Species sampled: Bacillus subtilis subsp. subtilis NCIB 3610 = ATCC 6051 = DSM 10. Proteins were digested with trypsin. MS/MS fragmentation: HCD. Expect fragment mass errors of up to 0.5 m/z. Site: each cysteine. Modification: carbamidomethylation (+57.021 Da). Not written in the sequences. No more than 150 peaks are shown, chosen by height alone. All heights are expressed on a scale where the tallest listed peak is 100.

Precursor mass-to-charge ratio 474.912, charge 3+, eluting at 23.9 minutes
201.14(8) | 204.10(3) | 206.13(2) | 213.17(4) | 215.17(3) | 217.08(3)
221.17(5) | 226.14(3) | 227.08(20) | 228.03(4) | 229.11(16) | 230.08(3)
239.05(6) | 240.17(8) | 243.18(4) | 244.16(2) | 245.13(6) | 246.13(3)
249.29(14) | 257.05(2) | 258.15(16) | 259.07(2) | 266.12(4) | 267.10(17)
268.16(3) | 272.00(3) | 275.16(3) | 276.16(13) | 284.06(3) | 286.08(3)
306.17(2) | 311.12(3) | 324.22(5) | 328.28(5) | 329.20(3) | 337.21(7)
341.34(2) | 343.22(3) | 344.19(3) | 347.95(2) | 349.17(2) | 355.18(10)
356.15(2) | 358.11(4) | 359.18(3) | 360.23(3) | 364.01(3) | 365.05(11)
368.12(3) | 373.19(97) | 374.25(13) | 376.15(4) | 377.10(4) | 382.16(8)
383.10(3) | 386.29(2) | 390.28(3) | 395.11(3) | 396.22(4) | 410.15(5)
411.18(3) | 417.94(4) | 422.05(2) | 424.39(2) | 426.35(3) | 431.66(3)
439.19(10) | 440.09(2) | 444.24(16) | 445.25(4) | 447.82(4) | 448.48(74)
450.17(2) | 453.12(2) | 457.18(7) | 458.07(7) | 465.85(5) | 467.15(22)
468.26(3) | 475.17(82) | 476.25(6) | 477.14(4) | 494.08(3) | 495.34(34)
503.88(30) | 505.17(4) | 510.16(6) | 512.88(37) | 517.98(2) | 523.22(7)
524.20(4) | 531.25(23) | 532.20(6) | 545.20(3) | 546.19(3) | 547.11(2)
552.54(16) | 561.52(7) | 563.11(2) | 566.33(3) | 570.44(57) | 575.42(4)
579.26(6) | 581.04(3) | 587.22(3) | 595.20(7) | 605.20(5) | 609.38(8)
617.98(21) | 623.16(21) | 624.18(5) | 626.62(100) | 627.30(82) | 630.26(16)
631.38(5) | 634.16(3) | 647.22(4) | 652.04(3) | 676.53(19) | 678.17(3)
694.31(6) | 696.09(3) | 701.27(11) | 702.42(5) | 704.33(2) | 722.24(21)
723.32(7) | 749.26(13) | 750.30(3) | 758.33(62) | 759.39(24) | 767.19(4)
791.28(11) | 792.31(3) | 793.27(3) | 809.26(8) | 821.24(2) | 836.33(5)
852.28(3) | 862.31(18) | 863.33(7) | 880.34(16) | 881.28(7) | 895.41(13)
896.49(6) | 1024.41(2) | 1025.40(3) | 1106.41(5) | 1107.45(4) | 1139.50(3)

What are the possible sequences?
AVLDEHGAVSAPEK
Confidence: 99%
Other candidates: none

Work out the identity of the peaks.
y2-H2O = 258.15 | y2 = 276.16 | b3 = 284.06 | y3-H2O = 355.18 | y3 = 373.19 | y3 M+1 = 374.25 | y9-H2O++ = 439.19 | y4 = 444.24 | y4 M+1 = 445.25 | y9++ = 448.48 | y10-H2O++ = 503.88 | y10++ = 512.88 | y5 = 531.25 | y5 M+1 = 532.20 | y11++ = 570.44 | y12-H2O++ = 617.98 | y12++ = 626.62 | y6 = 630.26 | y6 M+1 = 631.38 | y13++ = 676.53 | y7 = 701.27 | y7 M+1 = 702.42 | b7 = 722.24 | b7 M+1 = 723.32 | y8 = 758.33 | y8 M+1 = 759.39 | y9 = 895.41 | y9 M+1 = 896.49 | y10 = 1024.41 | y11 = 1139.50

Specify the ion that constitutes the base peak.
You are looking at y12++ at m/z 626.62, which corresponds to the last 12 residues (LDEHGAVSAPEK), charge 2+.

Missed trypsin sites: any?
The peptide contains none.

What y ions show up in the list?
y2, y3, y4, y5, y6, y7, y8, y9, y10, y11, y12 and y13.

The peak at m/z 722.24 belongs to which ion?
The signal at m/z 722.24 corresponds to b7, namely the first 7 residues (AVLDEHG), charge 1+.